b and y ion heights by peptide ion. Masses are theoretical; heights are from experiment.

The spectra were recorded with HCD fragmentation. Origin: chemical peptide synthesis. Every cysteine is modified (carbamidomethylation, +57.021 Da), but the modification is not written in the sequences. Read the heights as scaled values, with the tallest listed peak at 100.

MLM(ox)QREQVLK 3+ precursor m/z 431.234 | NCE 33
<peaks>
147.113 = 100 "y1";
244.166 = 1 "y4^2";
245.132 = 14 "b2";
260.197 = 54 "y2";
308.687 = 1 "y5^2";
359.265 = 8 "y3";
386.737 = 5 "y6^2";
392.167 = 2 "b3";
403.188 = 3 "b6^2";
450.767 = 21 "y7^2";
467.218 = 6 "b7^2";
487.324 = 4 "y4";
524.284 = 72 "y8^2";
580.826 = 83 "y9^2";
616.366 = 4 "y5";
772.468 = 4 "y6";
805.370 = 3 "b6";
900.526 = 7 "y7";
933.428 = 5 "b7";
1032.496 = 3 "b8"
</peaks>

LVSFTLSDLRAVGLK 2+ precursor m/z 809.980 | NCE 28
<peaks>
147.113 = 33 "y1";
213.160 = 24 "b2";
260.197 = 12 "y2";
300.192 = 13 "b3";
317.218 = 25 "y3";
548.308 = 4 "b5";
643.425 = 5 "y6";
660.388 = 13 "y12^2";
680.385 = 5 "b13^2";
703.904 = 100 "y13^2";
753.438 = 19 "y14^2";
756.509 = 22 "y7";
871.536 = 12 "y8";
958.568 = 43 "y9";
1071.652 = 19 "y10";
1132.636 = 6 "b10";
1172.700 = 23 "y11";
1302.742 = 17 "b12";
1406.800 = 26 "y13";
1472.847 = 11 "b14"
</peaks>

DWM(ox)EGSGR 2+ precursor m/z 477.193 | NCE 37
<peaks>
175.119 = 16 "y1";
232.140 = 12 "y2";
302.114 = 20 "b2";
319.172 = 9 "y3";
376.194 = 85 "y4";
449.149 = 7 "b3";
505.237 = 100 "y5";
652.272 = 50 "y6"
</peaks>

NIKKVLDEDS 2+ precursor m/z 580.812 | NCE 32
<peaks>
106.050 = 28 "y1";
221.077 = 47 "y2";
228.134 = 34 "b2";
350.119 = 7 "y3";
356.229 = 4 "b3";
406.255 = 15 "b7^2";
465.146 = 8 "y4";
467.248 = 12 "y8^2";
470.777 = 9 "b8^2";
484.324 = 11 "b4";
523.790 = 17 "y9^2";
528.290 = 78 "b9^2";
578.230 = 6 "y5";
583.393 = 23 "b5";
677.299 = 4 "y6";
696.477 = 24 "b6";
805.394 = 33 "y7";
811.504 = 15 "b7";
933.489 = 100 "y8";
940.546 = 10 "b8";
1055.573 = 5 "b9"
</peaks>